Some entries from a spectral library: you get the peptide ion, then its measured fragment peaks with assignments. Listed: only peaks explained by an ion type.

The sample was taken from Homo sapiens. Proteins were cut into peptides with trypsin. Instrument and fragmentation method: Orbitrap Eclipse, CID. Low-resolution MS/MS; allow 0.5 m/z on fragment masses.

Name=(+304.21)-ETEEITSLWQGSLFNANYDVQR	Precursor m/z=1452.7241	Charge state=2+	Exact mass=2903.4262
# mz	relative abundance	assignment
664.4	0.20	b3
665.4	0.10	b3 isotope
793.4	0.56	b4
794.4	0.22	y6
865.5	0.20	y7
906.5	0.46	b5
907.5	0.19	b5 isotope
979.5	0.40	y8
980.4	0.19	y8 isotope
989.5	0.13	b6-H2O
1007.5	0.39	b6
1008.5	0.17	b6 isotope
1076.6	0.26	b7-H2O
1077.6	0.18	b7-H2O isotope
1094.6	0.25	b7
1095.6	0.14	b7 isotope
1126.6	0.45	y9
1127.5	0.21	y9 isotope
1189.6	0.89	b8-H2O
1190.6	0.51	b8-H2O isotope
1207.7	0.34	b8
1208.7	0.15	b8 isotope
1239.6	0.21	y10
1240.6	0.13	y10 isotope
1326.6	0.17	y11
1327.7	0.11	y11 isotope
1365.7	0.11	a9 or y12-H2O
1366.7	0.17	y12-NH3
1383.7	0.70	y12
1384.7	0.56	y12 isotope
1393.7	0.33	b9
1394.7	0.23	b9 isotope
1494.7	0.23	y13-NH3
1495.7	0.20	y13-NH3 isotope
1511.8	0.41	y13
1512.7	0.39	y13 isotope
1521.8	0.33	b10
1522.8	0.28	b10 isotope
1578.7	0.10	b11
1665.9	0.17	b12
1680.7	0.09	y14-NH3
1681.8	0.09	y14-NH3 isotope
1697.8	0.84	y14
1698.8	1.00	y14 isotope
1760.9	0.10	b13-H2O
1761.9	0.17	b13-NH3
1810.9	0.21	y15
1811.9	0.23	y15 isotope
1897.9	0.30	y16
1926.0	0.21	b14
1926.9	0.17	b14 isotope
1998.9	0.36	y17
1999.9	0.46	y17 isotope
Est. probability: 99%

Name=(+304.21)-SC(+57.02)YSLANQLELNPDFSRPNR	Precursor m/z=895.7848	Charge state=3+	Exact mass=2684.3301
# mz	relative abundance	assignment
386.2	0.23	y3
388.8	1.00	y6++
494.9	0.25	y8++
608.4	0.54	y10++
614.9	0.31	b8++
715.3	0.17	b3
759.4	0.16	y6-NH3
776.4	0.37	y6
777.5	0.10	y6 isotope
802.4	0.18	b4
874.4	0.23	y7-NH3
915.5	0.22	b5
970.5	0.12	y8-H2O
971.5	0.44	y8-NH3
972.6	0.17	y8-NH3 isotope
986.5	0.40	b6
988.5	0.13	y8
1067.7	0.11	y18++
1085.5	0.18	y9-NH3
1100.5	0.14	b7
1147.8	0.19	y19++
1150.8	0.44	b17++
1215.6	0.14	y10
1256.0	0.64	b19++
1327.7	0.14	y11-NH3
1470.7	0.13	b10
1697.9	0.18	b12
1698.8	0.11	b12 isotope
1909.9	0.41	b14
1910.9	0.22	b14 isotope
Est. probability: 99%

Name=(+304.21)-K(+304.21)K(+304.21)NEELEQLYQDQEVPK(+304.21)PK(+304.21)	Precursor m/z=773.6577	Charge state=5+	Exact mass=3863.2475
# mz	relative abundance	assignment
451.4	0.18	y1
539.5	1.00	y4++
548.4	0.17	y2
675.8	0.46	b9+++
730.2	0.34	b10+++
839.2	0.17	y9++
892.7	0.12	b7++
897.0	0.66	b14+++
920.7	0.16	y10++
930.0	0.66	b15+++
977.4	0.09	y11++
1013.3	0.15	b9++
1077.8	0.09	y4
Est. probability: 99%

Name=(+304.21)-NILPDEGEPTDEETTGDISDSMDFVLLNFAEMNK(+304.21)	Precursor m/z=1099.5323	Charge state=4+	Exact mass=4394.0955
# mz	relative abundance	assignment
451.3	0.28	y1
532.4	0.16	b2
565.4	0.28	y2
645.5	0.78	b3
646.5	0.22	b3 isotope
825.5	0.23	y4
896.4	0.15	y5
986.6	0.12	b6
1039.6	0.29	y15++
1043.6	0.15	b7 or y6
1083.3	0.37	y16++
1116.1	0.13	b18++
1139.8	0.11	y17++
1157.5	0.12	y7
1159.8	0.12	b19++
1172.6	1.00	b8
1173.6	0.48	b8 isotope
1197.4	0.13	y18++
1225.9	0.79	y19++
1276.4	0.27	y20++
1326.9	0.32	y21++
1383.7	0.12	b23++ or y9
1391.4	0.14	y22++
1456.0	0.11	y23++
1506.9	0.11	b25++
Est. probability: 99%